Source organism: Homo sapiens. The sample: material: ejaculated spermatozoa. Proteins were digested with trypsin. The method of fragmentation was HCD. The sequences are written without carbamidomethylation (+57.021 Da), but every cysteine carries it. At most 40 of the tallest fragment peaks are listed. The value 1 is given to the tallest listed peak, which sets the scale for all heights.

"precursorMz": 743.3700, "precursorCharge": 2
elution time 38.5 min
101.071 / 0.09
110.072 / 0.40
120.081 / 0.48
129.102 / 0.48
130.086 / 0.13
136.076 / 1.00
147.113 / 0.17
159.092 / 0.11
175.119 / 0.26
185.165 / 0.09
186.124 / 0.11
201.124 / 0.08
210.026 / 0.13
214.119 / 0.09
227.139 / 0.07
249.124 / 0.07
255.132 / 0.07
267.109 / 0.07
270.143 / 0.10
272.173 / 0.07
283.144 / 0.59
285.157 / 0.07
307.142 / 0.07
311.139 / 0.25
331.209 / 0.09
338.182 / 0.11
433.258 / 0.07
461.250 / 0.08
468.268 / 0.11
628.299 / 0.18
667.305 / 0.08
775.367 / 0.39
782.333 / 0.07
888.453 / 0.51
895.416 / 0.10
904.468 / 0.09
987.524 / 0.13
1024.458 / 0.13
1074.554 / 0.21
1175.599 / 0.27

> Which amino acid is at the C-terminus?
That is arginine (R).

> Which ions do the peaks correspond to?
175.119: y1 +R | 331.209: y3 +GV | 468.268: y4 +H | 628.299: y5 +C | 775.367: y6 +F | 888.453: y7 +L | 987.524: y8 +V | 1074.554: y9 +S | 1175.599: y10 +T | 311.139: b2 +YF | 283.144: a2 | 249.124: internal FT | 110.072: immonium H | 120.081: immonium F | 136.076: immonium Y

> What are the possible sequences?
YFTSVLFCHGVR (confident, 99%)

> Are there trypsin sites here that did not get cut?
Zero missed sites.

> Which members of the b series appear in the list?
b2.

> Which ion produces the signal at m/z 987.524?
At m/z 987.524: y8, corresponding to the last 8 residues (VLFCHGVR), charge 1+.